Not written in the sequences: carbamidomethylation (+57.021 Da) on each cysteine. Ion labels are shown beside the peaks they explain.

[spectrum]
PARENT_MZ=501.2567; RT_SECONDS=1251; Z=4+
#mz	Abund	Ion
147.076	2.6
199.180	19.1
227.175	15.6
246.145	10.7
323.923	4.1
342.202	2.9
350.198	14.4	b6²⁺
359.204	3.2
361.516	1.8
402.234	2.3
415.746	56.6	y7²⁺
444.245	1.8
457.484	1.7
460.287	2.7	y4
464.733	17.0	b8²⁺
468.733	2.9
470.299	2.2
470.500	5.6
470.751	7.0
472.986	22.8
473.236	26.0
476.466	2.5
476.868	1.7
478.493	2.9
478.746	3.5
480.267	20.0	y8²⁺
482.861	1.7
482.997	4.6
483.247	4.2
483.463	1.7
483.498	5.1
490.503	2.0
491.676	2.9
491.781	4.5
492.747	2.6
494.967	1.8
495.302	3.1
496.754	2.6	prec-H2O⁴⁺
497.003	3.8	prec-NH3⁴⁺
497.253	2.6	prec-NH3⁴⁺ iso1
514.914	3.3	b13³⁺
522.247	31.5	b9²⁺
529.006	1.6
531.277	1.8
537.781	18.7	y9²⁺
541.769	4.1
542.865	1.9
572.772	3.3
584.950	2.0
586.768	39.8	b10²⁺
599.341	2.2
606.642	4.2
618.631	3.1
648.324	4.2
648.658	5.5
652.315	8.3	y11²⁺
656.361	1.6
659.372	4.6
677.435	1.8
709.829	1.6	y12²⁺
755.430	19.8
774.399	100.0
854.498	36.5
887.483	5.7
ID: RRALSDNDDEVRDRATL, probability 90%
PTMs: none | Theoretical neutral mass: 2000.9988 Da | Mass error: -0.5 ppm | Intensity explained: 37% | Bonds covered: 6 of 16 | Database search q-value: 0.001 | Protein: Coatomer subunit gamma (CHLRE_06g310750v5, A0A2K3DRN1) | Protein positions: 529-545 | Measured neutral mass: 2000.998 Da | Residues the ladder does not order: R1-S5, N7-D8, V11-D13, R14-L17

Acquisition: This one is from Chlamydomonas reinhardtii. Conditions of this sample: run type: fraction series; strain: UTEX 90; material: whole-cell native extract; treatment: DSSO crosslinking (0.5 mM, 1 hour); extract: size exclusion chromatography fraction of native extract; fraction: SEC fraction 15. Enzymatic digestion was performed using chymotrypsin. Which instrument and fragmentation? Orbitrap Fusion Lumos and CID.